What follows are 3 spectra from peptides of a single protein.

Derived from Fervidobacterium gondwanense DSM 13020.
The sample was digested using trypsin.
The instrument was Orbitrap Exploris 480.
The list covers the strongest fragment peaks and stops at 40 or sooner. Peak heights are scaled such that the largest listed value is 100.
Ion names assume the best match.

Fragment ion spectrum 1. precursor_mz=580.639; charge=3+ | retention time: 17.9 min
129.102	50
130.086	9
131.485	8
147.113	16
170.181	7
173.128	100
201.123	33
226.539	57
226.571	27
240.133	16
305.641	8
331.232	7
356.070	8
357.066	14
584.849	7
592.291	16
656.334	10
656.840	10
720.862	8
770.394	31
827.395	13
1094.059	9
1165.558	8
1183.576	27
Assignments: 147.113 -> y1 +K | 331.232 -> y3 +AL | 827.395 -> y7 | 1183.576 -> y10 +PMK | 592.291 -> y10++ | 656.334 -> y11++ +K | 720.862 -> y12++ +E | 770.394 -> y13++ +V | 201.123 -> b2 +TV | 129.102 -> y1-H2O | 130.086 -> y1-NH3 | 1165.558 -> y10-H2O | 173.128 -> a2 | 656.840 -> y11++ M+1
Top candidate: TVVEKPMKDHEDALK (0.99)

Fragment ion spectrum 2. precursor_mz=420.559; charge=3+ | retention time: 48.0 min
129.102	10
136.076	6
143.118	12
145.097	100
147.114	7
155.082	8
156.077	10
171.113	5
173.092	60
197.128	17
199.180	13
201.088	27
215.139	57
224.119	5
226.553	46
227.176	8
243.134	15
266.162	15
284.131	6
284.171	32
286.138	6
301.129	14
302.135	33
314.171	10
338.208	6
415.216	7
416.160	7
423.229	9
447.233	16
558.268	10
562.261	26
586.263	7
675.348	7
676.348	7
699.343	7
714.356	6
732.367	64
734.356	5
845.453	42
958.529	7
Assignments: 147.114 -> y1 +K | 284.171 -> y2 +H | 447.233 -> y3 +Y | 224.119 -> y3++ | 562.261 -> y4 +D | 675.348 -> y5 +L | 732.367 -> y6 +G | 845.453 -> y7 +L | 423.229 -> y7++ | 958.529 -> y8 +I | 173.092 -> b2 +TA | 302.135 -> b3 +E | 415.216 -> b4 +I | 129.102 -> y1-H2O | 266.162 -> y2-H2O | 714.356 -> y6-H2O | 155.082 -> b2-H2O | 145.097 -> a2 | 143.118 -> int(LG-CO) | 171.113 -> int(LG) | 199.180 -> int(IL-CO) | 201.088 -> int(AE) | 215.139 -> int(EI-CO) | 227.176 -> int(IL) | 243.134 -> int(EI) | 286.138 -> int(GLD) | 301.129 -> int(YH) | 314.171 -> int(AEI) | 416.160 -> int(DYH) | 136.076 -> imm Y
Top candidate: TAEILGLDYHK (0.99)

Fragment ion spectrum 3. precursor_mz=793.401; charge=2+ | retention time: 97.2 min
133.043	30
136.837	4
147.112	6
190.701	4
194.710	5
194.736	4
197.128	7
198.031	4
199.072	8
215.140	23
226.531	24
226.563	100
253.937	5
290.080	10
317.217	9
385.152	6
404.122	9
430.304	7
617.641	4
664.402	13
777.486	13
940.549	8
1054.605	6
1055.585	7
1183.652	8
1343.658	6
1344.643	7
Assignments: 147.112 -> y1 +K | 317.217 -> y3 +GI | 430.304 -> y4 +L | 664.402 -> y6 +SF | 777.486 -> y7 +L | 940.549 -> y8 +Y | 1054.605 -> y9 +N | 1343.658 -> y11 +C(+57.02)E | 385.152 -> b3-H2O | 215.140 -> a2 | 404.122 -> int(C(+57.02)EN) | 133.043 -> imm C(cam)
Top candidate: EIC(+57.02)ENYLSFLGIK (0.99)

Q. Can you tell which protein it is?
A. Acetate kinase (ackA, A0A1M7TBT8).

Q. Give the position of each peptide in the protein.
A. TVVEKPMKDHEDALK (50-64), TAEILGLDYHK (190-200), EICENYLSFLGIK (342-354).

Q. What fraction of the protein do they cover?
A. Of 406 residues, they cover 39 (10%).